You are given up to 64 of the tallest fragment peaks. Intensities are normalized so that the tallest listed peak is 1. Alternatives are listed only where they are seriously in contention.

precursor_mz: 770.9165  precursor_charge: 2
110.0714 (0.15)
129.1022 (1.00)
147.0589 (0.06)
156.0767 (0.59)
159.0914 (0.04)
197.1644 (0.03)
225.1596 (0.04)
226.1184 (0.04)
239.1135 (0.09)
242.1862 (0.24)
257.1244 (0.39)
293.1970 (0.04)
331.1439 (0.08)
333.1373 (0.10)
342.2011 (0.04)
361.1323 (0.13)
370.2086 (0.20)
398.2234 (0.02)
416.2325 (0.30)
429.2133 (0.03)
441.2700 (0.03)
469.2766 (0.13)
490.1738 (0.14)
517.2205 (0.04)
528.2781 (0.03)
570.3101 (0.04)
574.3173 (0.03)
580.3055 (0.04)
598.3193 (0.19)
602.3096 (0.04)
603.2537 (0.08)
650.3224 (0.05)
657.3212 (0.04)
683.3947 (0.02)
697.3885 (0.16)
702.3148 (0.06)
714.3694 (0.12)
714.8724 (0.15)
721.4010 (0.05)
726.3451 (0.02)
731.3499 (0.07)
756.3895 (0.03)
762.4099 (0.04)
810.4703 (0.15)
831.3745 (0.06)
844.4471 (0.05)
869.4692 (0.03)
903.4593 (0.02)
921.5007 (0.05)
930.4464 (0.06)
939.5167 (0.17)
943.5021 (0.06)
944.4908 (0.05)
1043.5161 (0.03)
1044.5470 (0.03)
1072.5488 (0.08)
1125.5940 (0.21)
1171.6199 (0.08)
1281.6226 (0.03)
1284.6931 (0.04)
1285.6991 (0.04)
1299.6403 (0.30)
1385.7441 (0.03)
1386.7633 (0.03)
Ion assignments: 156.0767 [y1]; 257.1244 [y2]; 370.2086 [y3]; 469.2766 [y4]; 598.3193 [y5]; 697.3885 [y6]; 810.4703 [y7]; 939.5167 [y8]; 1125.5940 [y9]; 1299.6403 [y10]; 650.3224 [y10++]; 714.3694 [y11++]; 242.1862 [b2]; 416.2325 [b3]; 602.3096 [b4]; 731.3499 [b5]; 943.5021 [b7]; 1072.5488 [b8]; 1171.6199 [b9]; 1284.6931 [b10]; 1385.7441 [b11]; 239.1135 [y2-H2O]; 580.3055 [y5-H2O]; 921.5007 [y8-H2O]; 1281.6226 [y10-H2O]; 225.1596 [b2-NH3]; 398.2234 [b3-H2O]; 574.3173 [a4]; 1044.5470 [a8]; 333.1373 [internal-C(pam)W-CO]; 342.2011 [internal-ELV]; 361.1323 [internal-C(pam)W]; 429.2133 [internal-WEL]; 441.2700 [internal-LVEV]; 490.1738 [internal-C(pam)WE]; 528.2781 [internal-WELV]; 110.0714 [immonium H]; 159.0914 [immonium W]; 714.8724 [y11++ M+1]; 1285.6991 [b10 M+1]
Best match: LKC(pam)WELVEVLTH (probable, 90%)
Calculated monoisotopic mass: 1539.8119 Da
Error: +4.2 ppm
Explained intensity: 71%
Protein's organism: Akkermansia muciniphila
Residues whose order the peaks leave open: none

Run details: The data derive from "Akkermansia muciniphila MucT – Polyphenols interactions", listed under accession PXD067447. Organism(s): Akkermansia muciniphila ATCC BAA-835. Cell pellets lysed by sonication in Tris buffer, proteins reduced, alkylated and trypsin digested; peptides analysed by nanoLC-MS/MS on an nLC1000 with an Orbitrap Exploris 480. Sample conditions: strain: MucT (ATCC BAA-835); material: cells; medium: basal medium; treatment: vehicle control; time: 21 h. The proteins were cleaved with trypsin. Measured on Orbitrap Exploris 480 (HCD).